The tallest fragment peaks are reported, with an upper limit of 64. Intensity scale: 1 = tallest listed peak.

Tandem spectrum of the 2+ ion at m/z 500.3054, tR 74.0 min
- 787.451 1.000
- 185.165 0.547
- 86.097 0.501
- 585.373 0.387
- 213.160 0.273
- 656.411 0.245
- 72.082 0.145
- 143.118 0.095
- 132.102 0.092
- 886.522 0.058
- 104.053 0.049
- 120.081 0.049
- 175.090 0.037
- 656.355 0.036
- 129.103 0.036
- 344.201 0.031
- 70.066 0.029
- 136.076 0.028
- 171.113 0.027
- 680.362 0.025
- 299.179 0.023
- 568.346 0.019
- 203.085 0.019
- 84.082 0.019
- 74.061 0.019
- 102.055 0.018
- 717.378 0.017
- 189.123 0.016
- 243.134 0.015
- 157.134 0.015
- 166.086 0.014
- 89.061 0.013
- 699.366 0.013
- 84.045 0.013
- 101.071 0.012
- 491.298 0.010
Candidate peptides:
#1 LVMAPRTVL (confidence 0.99)
Molecular formula: C45H82N12O11S; Monoisotopic mass: 998.5947 Da; Precursor mass error: +1.6 ppm; Share of listed intensity explained: 88%; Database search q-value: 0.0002; Order not fixed by the main ion series: P5-V8
Interpreted peaks: [(70.066, "immonium P"), (72.082, "immonium V"), (74.061, "immonium T"), (86.097, "immonium L/I"), (104.053, "immonium M"), (132.102, "y1+"), (175.090, "internal MA-CO"), (185.165, "a2+"), (203.085, "internal MA"), (213.160, "b2+"), (344.201, "b3+"), (491.298, "precursor-H2O++"), (568.346, "y5-NH3+"), (585.373, "y5+"), (656.411, "y6+"), (787.451, "y7+"), (886.522, "y8+")]

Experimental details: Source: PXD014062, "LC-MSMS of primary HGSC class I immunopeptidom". Species: Homo sapiens. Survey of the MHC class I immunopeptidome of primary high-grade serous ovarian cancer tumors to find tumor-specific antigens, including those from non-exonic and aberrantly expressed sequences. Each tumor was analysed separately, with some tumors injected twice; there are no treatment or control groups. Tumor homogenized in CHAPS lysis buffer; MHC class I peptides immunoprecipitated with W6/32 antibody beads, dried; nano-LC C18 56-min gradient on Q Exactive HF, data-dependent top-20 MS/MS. Experimental condition: material: ovarian tumor tissue; clinical group: high-grade serous ovarian carcinoma; extract: MHC class I immunoprecipitated peptides (W6/32). The peptides were measured without protease digestion. The spectra were recorded on Q Exactive HF.